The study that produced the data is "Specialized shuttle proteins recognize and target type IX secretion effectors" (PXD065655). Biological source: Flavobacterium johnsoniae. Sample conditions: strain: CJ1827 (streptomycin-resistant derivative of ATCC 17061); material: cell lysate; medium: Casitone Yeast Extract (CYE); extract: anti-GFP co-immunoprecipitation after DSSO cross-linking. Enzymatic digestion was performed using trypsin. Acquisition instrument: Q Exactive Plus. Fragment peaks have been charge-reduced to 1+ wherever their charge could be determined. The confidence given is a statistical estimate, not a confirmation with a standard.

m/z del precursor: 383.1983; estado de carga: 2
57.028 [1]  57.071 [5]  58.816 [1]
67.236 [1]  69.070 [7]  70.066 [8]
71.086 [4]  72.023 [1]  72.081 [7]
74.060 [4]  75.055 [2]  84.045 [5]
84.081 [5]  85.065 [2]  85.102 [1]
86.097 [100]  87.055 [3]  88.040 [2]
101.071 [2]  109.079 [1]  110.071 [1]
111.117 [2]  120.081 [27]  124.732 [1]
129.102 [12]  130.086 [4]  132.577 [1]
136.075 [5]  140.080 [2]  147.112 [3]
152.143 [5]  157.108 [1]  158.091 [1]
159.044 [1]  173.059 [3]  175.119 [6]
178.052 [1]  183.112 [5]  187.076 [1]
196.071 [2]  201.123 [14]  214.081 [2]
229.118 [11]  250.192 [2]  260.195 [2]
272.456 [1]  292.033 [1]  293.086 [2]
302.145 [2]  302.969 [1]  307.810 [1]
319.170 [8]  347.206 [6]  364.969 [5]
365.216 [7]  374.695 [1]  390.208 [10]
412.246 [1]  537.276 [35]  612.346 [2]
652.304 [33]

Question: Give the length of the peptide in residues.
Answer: The peptide has 7 residues.

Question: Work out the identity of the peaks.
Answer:
mz,ion
175.119,y1 +R
319.170,y3 +SG
390.208,y4 +A
537.276,y5 +F
652.304,y6 +D
229.118,b2 +ID
157.108,y1-H2O
158.091,y1-NH3
302.145,y3-NH3
201.123,a2
86.097,imm L/I
88.040,imm D
120.081,imm F

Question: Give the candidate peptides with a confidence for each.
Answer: IDFASGR (0.98)